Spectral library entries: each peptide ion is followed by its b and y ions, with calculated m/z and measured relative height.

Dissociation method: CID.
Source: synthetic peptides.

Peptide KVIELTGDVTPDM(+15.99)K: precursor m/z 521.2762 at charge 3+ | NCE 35
171.131 <2> b3^2
228.171 <14> b2
253.618 <175> y4^2
294.148 <59> y2
304.141 <208> y5^2
341.255 <48> b3
342.718 <50> b6^2
353.676 <52> y6^2
371.229 <7> b7^2
409.175 <26> y3
411.189 <37> y7^2
428.742 <110> b8^2
439.700 <118> y8^2
470.297 <69> b4
478.277 <720> b9^2
490.224 <96> y9^2
506.228 <999> y4
528.800 <186> b10^2
546.766 <14> y10^2
577.327 <2> b11^2
583.381 <107> b5
607.276 <692> y5
611.287 <35> y11^2
634.840 <15> b12^2
667.829 <91> y12^2
684.429 <107> b6
706.344 <67> y6
708.358 <91> b13^2
717.363 <19> y13^2
741.451 <28> b7
821.371 <24> y7
856.477 <202> b8
878.392 <27> y8
955.546 <138> b9
979.440 <1> y9
1056.594 <68> b10

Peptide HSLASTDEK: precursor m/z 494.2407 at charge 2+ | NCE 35
147.113 <131> y1
225.098 <256> b2
276.155 <525> y2
290.135 <81> y5^2
338.182 <999> b3
356.667 <32> b7^2
382.195 <162> y7^2
391.182 <185> y3
409.219 <206> b4
421.188 <230> b8^2
579.262 <125> y5
597.299 <187> b6
650.299 <353> y6
712.326 <981> b7
763.383 <629> y7
841.369 <144> b8
850.415 <369> y8

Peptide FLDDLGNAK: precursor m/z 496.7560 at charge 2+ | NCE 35
147.113 <2> y1
195.111 <1> y4^2
218.150 <9> y2
251.653 <1> y5^2
261.160 <237> b2
332.193 <15> y3
366.680 <1> y7^2
376.187 <67> b3
389.214 <120> y4
423.222 <10> y8^2
491.214 <4> b4
502.298 <40> y5
604.298 <50> b5
617.325 <100> y6
661.319 <10> b6
732.352 <999> y7
775.362 <7> b7
845.436 <52> y8
846.399 <23> b8